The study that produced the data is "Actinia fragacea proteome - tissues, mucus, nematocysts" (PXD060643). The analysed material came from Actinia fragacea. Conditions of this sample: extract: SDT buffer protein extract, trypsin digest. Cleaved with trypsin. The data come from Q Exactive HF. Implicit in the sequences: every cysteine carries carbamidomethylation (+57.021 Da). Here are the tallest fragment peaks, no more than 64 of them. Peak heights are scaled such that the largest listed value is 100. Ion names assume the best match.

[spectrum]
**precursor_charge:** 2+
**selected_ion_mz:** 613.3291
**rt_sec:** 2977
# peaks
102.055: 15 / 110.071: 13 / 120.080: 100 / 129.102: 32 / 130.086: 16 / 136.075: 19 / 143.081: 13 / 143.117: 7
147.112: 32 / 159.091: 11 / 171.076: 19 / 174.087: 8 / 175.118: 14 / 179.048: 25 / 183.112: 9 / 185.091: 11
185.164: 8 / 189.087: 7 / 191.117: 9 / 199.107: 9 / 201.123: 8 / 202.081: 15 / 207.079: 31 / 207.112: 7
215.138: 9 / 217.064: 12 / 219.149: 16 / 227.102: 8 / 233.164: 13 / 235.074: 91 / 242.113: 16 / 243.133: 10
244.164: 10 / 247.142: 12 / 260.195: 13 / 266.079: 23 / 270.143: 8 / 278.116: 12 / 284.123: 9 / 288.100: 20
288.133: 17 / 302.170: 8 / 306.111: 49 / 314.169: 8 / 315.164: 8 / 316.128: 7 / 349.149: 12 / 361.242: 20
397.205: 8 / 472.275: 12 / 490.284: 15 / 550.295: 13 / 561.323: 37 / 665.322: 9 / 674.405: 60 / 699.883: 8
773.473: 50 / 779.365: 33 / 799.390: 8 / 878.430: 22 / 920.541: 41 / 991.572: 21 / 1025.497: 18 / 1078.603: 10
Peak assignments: y1+ +K 147.112, y2+ +L 260.195, y3+ +T 361.242, y4+ +E 490.284, y5+ +A 561.323, y6+ +I 674.405, y7+ +V 773.473, y8+ +F 920.541, y9+ +A 991.572, y10+ +S 1078.603, b2+ +M(+15.99)S 235.074, b3+ +A 306.111, b6+ +FVI 665.322, y1-H2O+ 129.102, y1-NH3+ 130.086, y4-H2O+ 472.275, b2-CH4SO+ 171.076, b2-H2O+ 217.064, b3-CH4SO+ 242.113, b3-H2O+ 288.100, a2+ 207.079, a3+ 278.116, internal-TL 215.138, internal-FV-CO 219.149, internal-FV 247.142, internal-IAE 314.169, immonium E 102.055, immonium F 120.080
Candidates, best first:
1) M(+15.99)SAFVIAETLK, very strong
Modifications: oxidation on M1
Molecular formula: C55H92N12O17S
Theoretical neutral mass: 1224.6424 Da
Cleavages seen: 10 of 10
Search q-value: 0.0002
Observed mass: 1224.644 Da
Order not shown by the fragments: none